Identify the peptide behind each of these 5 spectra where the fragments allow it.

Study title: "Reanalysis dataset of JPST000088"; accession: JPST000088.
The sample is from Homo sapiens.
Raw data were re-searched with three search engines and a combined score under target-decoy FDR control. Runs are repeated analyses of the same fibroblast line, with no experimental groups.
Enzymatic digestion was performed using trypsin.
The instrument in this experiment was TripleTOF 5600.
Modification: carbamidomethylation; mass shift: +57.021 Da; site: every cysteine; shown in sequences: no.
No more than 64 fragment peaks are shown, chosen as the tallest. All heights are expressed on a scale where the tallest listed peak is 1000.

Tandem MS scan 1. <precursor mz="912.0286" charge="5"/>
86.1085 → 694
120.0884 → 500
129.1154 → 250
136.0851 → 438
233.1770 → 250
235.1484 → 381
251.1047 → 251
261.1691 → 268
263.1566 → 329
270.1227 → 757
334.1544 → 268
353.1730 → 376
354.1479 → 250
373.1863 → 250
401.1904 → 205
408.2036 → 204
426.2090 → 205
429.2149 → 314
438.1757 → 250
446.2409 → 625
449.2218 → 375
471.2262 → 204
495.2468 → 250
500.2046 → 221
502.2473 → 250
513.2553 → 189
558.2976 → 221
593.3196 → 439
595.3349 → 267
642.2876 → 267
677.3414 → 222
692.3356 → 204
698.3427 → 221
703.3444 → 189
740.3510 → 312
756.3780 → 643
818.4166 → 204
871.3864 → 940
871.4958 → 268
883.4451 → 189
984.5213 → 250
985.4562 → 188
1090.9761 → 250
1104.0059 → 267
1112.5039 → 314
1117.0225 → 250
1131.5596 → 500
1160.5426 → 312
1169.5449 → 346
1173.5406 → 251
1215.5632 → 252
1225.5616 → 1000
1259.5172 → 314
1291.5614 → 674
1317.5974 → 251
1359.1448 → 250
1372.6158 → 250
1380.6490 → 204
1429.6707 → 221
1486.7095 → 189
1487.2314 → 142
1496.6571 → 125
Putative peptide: VYYSPGPKDEDEDYIVDHTIIMYLIGPDGEFLDYFGQNK
Reliability: 0.60
Labelled peaks:
86.1085 → 694 ?
120.0884 → 500 ?
129.1154 → 250 ?
136.0851 → 438 ?
233.1770 → 250 ?
235.1484 → 381 a2
251.1047 → 251 ?
261.1691 → 268 ?
263.1566 → 329 ?
270.1227 → 757 ?
334.1544 → 268 ?
353.1730 → 376 ?
354.1479 → 250 internal DHT
373.1863 → 250 ?
401.1904 → 205 ?
408.2036 → 204 b3-H2O
426.2090 → 205 b3
429.2149 → 314 y4-NH3
438.1757 → 250 ?
446.2409 → 625 y4
449.2218 → 375 ?
471.2262 → 204 ?
495.2468 → 250 b9-H2O^2+
500.2046 → 221 ?
502.2473 → 250 ?
513.2553 → 189 ?
558.2976 → 221 ?
593.3196 → 439 y5
595.3349 → 267 ?
642.2876 → 267 ?
677.3414 → 222 ?
692.3356 → 204 ?
698.3427 → 221 ?
703.3444 → 189 ?
740.3510 → 312 ?
756.3780 → 643 y6
818.4166 → 204 ?
871.3864 → 940 y7
871.4958 → 268 ?
883.4451 → 189 ?
984.5213 → 250 ?
985.4562 → 188 ?
1090.9761 → 250 ?
1104.0059 → 267 b19-NH3^2+
1112.5039 → 314 b19^2+
1117.0225 → 250 ?
1131.5596 → 500 y9
1160.5426 → 312 b20-NH3^2+
1169.5449 → 346 ?
1173.5406 → 251 ?
1215.5632 → 252 ?
1225.5616 → 1000 b21^2+
1259.5172 → 314 ?
1291.5614 → 674 ?
1317.5974 → 251 y11
1359.1448 → 250 ?
1372.6158 → 250 b23^2+
1380.6490 → 204 ?
1429.6707 → 221 ?
1486.7095 → 189 ?
1487.2314 → 142 ?
1496.6571 → 125 ?

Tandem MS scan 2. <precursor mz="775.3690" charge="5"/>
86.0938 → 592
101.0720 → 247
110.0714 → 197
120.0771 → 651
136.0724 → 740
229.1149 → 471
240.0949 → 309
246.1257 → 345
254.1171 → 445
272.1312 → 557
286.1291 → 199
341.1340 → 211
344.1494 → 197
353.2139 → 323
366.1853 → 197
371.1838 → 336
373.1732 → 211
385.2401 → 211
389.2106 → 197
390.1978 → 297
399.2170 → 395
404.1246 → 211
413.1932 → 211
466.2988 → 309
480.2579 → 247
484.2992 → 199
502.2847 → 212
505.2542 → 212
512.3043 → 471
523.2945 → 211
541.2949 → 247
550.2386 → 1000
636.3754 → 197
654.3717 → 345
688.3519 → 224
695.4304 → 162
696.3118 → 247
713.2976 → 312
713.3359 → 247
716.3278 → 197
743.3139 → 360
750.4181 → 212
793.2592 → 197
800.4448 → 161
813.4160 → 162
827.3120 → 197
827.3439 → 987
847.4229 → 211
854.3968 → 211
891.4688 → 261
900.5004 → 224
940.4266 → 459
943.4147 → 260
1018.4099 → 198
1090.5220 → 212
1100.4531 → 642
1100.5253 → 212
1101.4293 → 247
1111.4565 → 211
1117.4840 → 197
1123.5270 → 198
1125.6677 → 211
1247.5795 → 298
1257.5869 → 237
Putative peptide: STTVLGLLDIYGFEVFQHNSFEQFCINYCNEK
Reliability: 0.90
Labelled peaks:
86.0938 → 592 imm L/I
101.0720 → 247 imm Q
110.0714 → 197 imm H
120.0771 → 651 ?
136.0724 → 740 ?
229.1149 → 471 ?
240.0949 → 309 ?
246.1257 → 345 ?
254.1171 → 445 ?
272.1312 → 557 b3-H2O
286.1291 → 199 ?
341.1340 → 211 ?
344.1494 → 197 ?
353.2139 → 323 ?
366.1853 → 197 ?
371.1838 → 336 ?
373.1732 → 211 y3-NH3
385.2401 → 211 ?
389.2106 → 197 b4
390.1978 → 297 y3
399.2170 → 395 ?
404.1246 → 211 internal CNE
413.1932 → 211 internal FQH
466.2988 → 309 ?
480.2579 → 247 ?
484.2992 → 199 ?
502.2847 → 212 b5
505.2542 → 212 ?
512.3043 → 471 ?
523.2945 → 211 ?
541.2949 → 247 b6-H2O
550.2386 → 1000 y4
636.3754 → 197 ?
654.3717 → 345 b7-H2O
688.3519 → 224 ?
695.4304 → 162 ?
696.3118 → 247 ?
713.2976 → 312 y5
713.3359 → 247 ?
716.3278 → 197 ?
743.3139 → 360 ?
750.4181 → 212 ?
793.2592 → 197 ?
800.4448 → 161 ?
813.4160 → 162 ?
827.3120 → 197 ?
827.3439 → 987 y6
847.4229 → 211 ?
854.3968 → 211 ?
891.4688 → 261 ?
900.5004 → 224 b9
940.4266 → 459 y7
943.4147 → 260 ?
1018.4099 → 198 ?
1090.5220 → 212 ?
1100.4531 → 642 y8
1100.5253 → 212 ?
1101.4293 → 247 ?
1111.4565 → 211 ?
1117.4840 → 197 ?
1123.5270 → 198 ?
1125.6677 → 211 ?
1247.5795 → 298 ?
1257.5869 → 237 ?

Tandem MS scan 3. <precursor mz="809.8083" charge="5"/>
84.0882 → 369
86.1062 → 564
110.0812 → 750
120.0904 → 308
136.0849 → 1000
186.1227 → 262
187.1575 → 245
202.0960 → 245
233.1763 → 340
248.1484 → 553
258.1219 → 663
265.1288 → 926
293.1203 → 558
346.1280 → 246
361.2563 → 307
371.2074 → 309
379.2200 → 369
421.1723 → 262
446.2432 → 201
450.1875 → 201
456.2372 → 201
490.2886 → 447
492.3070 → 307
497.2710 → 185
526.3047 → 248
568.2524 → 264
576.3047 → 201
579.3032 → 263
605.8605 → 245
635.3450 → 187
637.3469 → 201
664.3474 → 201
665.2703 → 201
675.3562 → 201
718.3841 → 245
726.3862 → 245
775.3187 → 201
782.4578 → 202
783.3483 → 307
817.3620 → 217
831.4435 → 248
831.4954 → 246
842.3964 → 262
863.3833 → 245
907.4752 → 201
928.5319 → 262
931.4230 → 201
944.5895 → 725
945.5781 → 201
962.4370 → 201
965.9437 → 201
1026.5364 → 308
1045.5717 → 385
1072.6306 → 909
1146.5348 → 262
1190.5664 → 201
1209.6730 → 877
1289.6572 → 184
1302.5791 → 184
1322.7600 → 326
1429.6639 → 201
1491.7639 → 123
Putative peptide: YEQFIFADHTNMIHVENVYEEILHQILLDETLK
Reliability: 0.60
Labelled peaks:
84.0882 → 369 ?
86.1062 → 564 ?
110.0812 → 750 ?
120.0904 → 308 ?
136.0849 → 1000 ?
186.1227 → 262 ?
187.1575 → 245 ?
202.0960 → 245 ?
233.1763 → 340 ?
248.1484 → 553 ?
258.1219 → 663 ?
265.1288 → 926 ?
293.1203 → 558 ?
346.1280 → 246 ?
361.2563 → 307 ?
371.2074 → 309 ?
379.2200 → 369 ?
421.1723 → 262 b3
446.2432 → 201 ?
450.1875 → 201 ?
456.2372 → 201 ?
490.2886 → 447 y4
492.3070 → 307 ?
497.2710 → 185 ?
526.3047 → 248 ?
568.2524 → 264 ?
576.3047 → 201 ?
579.3032 → 263 ?
605.8605 → 245 ?
635.3450 → 187 ?
637.3469 → 201 ?
664.3474 → 201 ?
665.2703 → 201 ?
675.3562 → 201 ?
718.3841 → 245 y6
726.3862 → 245 ?
775.3187 → 201 ?
782.4578 → 202 ?
783.3483 → 307 ?
817.3620 → 217 ?
831.4435 → 248 ?
831.4954 → 246 y7
842.3964 → 262 ?
863.3833 → 245 ?
907.4752 → 201 ?
928.5319 → 262 ?
931.4230 → 201 ?
944.5895 → 725 ?
945.5781 → 201 ?
962.4370 → 201 ?
965.9437 → 201 ?
1026.5364 → 308 y17-H2O^2+
1045.5717 → 385 ?
1072.6306 → 909 y9
1146.5348 → 262 ?
1190.5664 → 201 ?
1209.6730 → 877 y10
1289.6572 → 184 ?
1302.5791 → 184 ?
1322.7600 → 326 y11
1429.6639 → 201 ?
1491.7639 → 123 ?

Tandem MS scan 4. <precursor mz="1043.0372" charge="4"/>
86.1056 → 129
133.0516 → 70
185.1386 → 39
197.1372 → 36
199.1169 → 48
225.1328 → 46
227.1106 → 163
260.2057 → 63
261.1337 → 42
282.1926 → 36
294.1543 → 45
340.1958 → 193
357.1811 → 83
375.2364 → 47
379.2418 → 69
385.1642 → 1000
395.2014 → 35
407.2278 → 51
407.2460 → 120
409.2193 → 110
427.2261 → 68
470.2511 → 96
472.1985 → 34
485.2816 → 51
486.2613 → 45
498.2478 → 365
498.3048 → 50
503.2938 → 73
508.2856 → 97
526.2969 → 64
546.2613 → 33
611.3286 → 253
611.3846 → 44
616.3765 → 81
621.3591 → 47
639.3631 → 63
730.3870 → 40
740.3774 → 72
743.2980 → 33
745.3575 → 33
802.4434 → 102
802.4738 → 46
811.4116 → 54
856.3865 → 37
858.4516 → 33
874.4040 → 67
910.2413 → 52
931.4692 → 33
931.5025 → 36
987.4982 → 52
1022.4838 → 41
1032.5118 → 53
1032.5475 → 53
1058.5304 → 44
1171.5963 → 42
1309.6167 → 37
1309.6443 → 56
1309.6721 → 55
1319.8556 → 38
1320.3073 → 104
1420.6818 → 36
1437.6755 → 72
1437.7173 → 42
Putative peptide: [-17.0265]-QLCLIEAQTMEALLALLPELSVLAQQNYTEWLQDLK
Reliability: 0.90
Labelled peaks:
86.1056 → 129 ?
133.0516 → 70 ?
185.1386 → 39 ?
197.1372 → 36 ?
199.1169 → 48 ?
225.1328 → 46 ?
227.1106 → 163 ?
260.2057 → 63 ?
261.1337 → 42 ?
282.1926 → 36 ?
294.1543 → 45 ?
340.1958 → 193 ?
357.1811 → 83 internal LQD
375.2364 → 47 ?
379.2418 → 69 ?
385.1642 → 1000 b3
395.2014 → 35 ?
407.2278 → 51 ?
407.2460 → 120 ?
409.2193 → 110 ?
427.2261 → 68 internal PELS
470.2511 → 96 a4
472.1985 → 34 ?
485.2816 → 51 y4-H2O
486.2613 → 45 y4-NH3
498.2478 → 365 b4
498.3048 → 50 ?
503.2938 → 73 y4
508.2856 → 97 ?
526.2969 → 64 internal PELSV
546.2613 → 33 ?
611.3286 → 253 b5
611.3846 → 44 ?
616.3765 → 81 y5
621.3591 → 47 ?
639.3631 → 63 ?
730.3870 → 40 ?
740.3774 → 72 b6
743.2980 → 33 ?
745.3575 → 33 ?
802.4434 → 102 y6
802.4738 → 46 ?
811.4116 → 54 b7
856.3865 → 37 ?
858.4516 → 33 ?
874.4040 → 67 ?
910.2413 → 52 ?
931.4692 → 33 ?
931.5025 → 36 y7
987.4982 → 52 ?
1022.4838 → 41 b9-H2O
1032.5118 → 53 ?
1032.5475 → 53 y8
1058.5304 → 44 ?
1171.5963 → 42 ?
1309.6167 → 37 ?
1309.6443 → 56 y10
1309.6721 → 55 ?
1319.8556 → 38 ?
1320.3073 → 104 ?
1420.6818 → 36 y11-NH3
1437.6755 → 72 ?
1437.7173 → 42 y11

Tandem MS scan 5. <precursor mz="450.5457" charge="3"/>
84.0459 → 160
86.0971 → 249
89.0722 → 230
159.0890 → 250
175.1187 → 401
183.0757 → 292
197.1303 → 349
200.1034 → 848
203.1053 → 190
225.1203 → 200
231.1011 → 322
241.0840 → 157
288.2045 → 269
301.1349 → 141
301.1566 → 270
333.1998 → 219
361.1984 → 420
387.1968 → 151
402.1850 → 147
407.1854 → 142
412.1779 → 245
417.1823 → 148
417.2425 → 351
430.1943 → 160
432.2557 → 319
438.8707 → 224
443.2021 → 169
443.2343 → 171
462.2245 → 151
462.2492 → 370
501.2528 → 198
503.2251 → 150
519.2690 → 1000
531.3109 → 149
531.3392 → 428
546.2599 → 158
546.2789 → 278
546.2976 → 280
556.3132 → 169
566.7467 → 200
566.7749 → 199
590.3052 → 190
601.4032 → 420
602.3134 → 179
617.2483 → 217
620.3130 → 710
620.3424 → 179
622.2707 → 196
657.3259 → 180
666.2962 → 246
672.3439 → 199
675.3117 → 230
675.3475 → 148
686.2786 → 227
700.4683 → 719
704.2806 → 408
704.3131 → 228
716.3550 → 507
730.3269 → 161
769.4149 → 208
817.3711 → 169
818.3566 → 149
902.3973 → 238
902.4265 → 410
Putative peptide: AQTEWNTGTWR
Reliability: 0.99
Labelled peaks:
84.0459 → 160 imm E-H2O
86.0971 → 249 ?
89.0722 → 230 ?
159.0890 → 250 imm W
175.1187 → 401 y1
183.0757 → 292 b2-NH3
197.1303 → 349 ?
200.1034 → 848 b2
203.1053 → 190 ?
225.1203 → 200 ?
231.1011 → 322 ?
241.0840 → 157 ?
288.2045 → 269 ?
301.1349 → 141 ?
301.1566 → 270 b3
333.1998 → 219 ?
361.1984 → 420 y2
387.1968 → 151 ?
402.1850 → 147 ?
407.1854 → 142 ?
412.1779 → 245 b4-H2O
417.1823 → 148 ?
417.2425 → 351 ?
430.1943 → 160 b4
432.2557 → 319 ?
438.8707 → 224 ?
443.2021 → 169 ?
443.2343 → 171 ?
462.2245 → 151 ?
462.2492 → 370 y3
501.2528 → 198 y4-H2O
503.2251 → 150 ?
519.2690 → 1000 y4
531.3109 → 149 ?
531.3392 → 428 ?
546.2599 → 158 ?
546.2789 → 278 ?
546.2976 → 280 ?
556.3132 → 169 ?
566.7467 → 200 ?
566.7749 → 199 ?
590.3052 → 190 ?
601.4032 → 420 ?
602.3134 → 179 y5-H2O
617.2483 → 217 ?
620.3130 → 710 y5
620.3424 → 179 ?
622.2707 → 196 ?
657.3259 → 180 ?
666.2962 → 246 ?
672.3439 → 199 ?
675.3117 → 230 ?
675.3475 → 148 ?
686.2786 → 227 ?
700.4683 → 719 ?
704.2806 → 408 ?
704.3131 → 228 ?
716.3550 → 507 y6-H2O
730.3269 → 161 b6
769.4149 → 208 ?
817.3711 → 169 ?
818.3566 → 149 ?
902.3973 → 238 ?
902.4265 → 410 y7-H2O